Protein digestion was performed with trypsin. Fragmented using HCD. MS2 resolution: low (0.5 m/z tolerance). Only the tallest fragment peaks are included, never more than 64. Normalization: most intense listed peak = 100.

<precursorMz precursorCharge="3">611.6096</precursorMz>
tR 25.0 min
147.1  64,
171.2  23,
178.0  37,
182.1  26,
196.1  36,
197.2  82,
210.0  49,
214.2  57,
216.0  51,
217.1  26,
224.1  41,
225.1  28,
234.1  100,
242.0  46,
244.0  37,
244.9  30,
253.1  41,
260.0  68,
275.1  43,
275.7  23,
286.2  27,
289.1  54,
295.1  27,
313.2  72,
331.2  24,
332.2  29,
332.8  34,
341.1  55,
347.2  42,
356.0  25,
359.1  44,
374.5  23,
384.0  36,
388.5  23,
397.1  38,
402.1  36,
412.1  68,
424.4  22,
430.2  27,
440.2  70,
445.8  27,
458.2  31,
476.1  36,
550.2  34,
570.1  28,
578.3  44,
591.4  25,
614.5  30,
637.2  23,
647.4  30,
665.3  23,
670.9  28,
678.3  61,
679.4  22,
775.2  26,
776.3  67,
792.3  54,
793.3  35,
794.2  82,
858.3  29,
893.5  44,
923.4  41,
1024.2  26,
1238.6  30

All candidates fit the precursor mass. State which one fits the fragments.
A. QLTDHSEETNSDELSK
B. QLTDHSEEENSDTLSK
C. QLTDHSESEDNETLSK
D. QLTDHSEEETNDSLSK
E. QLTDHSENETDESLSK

Option A. How many b and y ions match? 13 for A, 8 for B, 8 for C, 9 for D and 8 for E.

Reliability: 0.99
Peak labels: y1+ 147.1, y2+ 234.1, y3+ 347.2, y4+ 476.1, y5+ 591.4, y6+ 678.3, y7+ 792.3, y8+ 893.5, y11+ 1238.6, b2+ 242.0, b4+ 458.2, b10++ 578.3, y7-NH3+ 775.2, b2-H2O+ 224.1, b6-NH3+ 665.3, a4+ 430.2, y7+ M+1 793.3